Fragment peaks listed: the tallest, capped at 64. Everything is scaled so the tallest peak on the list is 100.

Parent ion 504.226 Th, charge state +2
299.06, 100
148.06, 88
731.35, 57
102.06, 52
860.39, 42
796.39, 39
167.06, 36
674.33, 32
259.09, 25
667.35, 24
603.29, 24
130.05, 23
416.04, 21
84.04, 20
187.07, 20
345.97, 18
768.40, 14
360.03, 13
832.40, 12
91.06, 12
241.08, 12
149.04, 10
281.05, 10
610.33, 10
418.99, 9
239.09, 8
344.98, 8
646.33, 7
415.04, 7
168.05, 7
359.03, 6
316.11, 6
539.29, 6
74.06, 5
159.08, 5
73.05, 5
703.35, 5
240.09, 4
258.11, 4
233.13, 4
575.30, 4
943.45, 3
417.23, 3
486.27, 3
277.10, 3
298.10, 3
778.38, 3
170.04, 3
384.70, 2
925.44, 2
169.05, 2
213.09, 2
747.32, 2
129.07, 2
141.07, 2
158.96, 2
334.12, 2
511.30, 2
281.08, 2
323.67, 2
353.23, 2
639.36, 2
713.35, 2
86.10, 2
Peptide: M[+15.9949]LRGEAGEE 0.99
Theoretical neutral mass: 1006.4390 Da | Matched intensity: 57% | Source protein: A-type ATP synthase subunit E (atpE, A0A060HIZ5) | Measured neutral mass: 1006.437 Da | Residues the ladder does not order: M1-L2, G4-E5
Peak assignments:
mz,ion
148.06,y1
277.10,y2
334.12,y3
747.32,y7
417.23,b3
603.29,b5
674.33,b6
731.35,b7
860.39,b8
130.05,y1-H2O
259.09,y2-H2O
316.11,y3-H2O
353.23,b3-CH4SO
539.29,b5-CH4SO
610.33,b6-CH4SO
667.35,b7-CH4SO
796.39,b8-CH4SO
233.13,a2
575.30,a5
646.33,a6
703.35,a7
832.40,a8
258.11,int(GEA)
84.04,imm(E-H2O)
86.10,imm(L/I)
102.06,imm(E)

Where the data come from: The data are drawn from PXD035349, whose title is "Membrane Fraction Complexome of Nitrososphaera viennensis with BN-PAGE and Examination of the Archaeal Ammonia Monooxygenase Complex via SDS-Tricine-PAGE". Species of origin: Nitrososphaera viennensis EN76. The sample: strain: EN76; material: membrane fraction; medium: freshwater medium with ammonium chloride and pyruvate; setting: continuous bioreactor culture; extract: n-dodecyl-beta-D-maltoside solubilised membrane proteins, gel bands. Enzyme used for proteolysis: trypsin. Acquisition was done on Q Exactive HF. Peaks come from MaxQuant's processed lists, in which most multiply charged fragments are given as 1+.